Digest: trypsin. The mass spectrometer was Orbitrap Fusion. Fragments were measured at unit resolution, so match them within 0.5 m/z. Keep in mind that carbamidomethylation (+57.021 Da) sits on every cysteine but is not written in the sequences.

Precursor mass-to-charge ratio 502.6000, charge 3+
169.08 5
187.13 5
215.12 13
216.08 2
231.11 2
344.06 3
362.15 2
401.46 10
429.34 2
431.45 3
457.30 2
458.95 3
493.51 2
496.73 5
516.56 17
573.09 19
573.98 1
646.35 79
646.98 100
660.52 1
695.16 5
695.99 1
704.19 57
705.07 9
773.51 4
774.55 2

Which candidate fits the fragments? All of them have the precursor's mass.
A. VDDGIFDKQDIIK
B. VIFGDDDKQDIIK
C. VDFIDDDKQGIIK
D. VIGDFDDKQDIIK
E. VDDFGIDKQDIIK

C - VDFIDDDKQGIIK. Matching b and y ions: 5 for A, 4 for B, 11 for C, 3 for D and 5 for E.

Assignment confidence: very high, 99%
Ions assigned:
401.46: y7(2+)
458.95: y8(2+)
516.56: y9(2+)
573.09: y10(2+)
646.35: y11(2+)
431.45: y11(3+)
704.19: y12(2+)
215.12: b2
362.15: b3
496.73: prec-H2O(3+)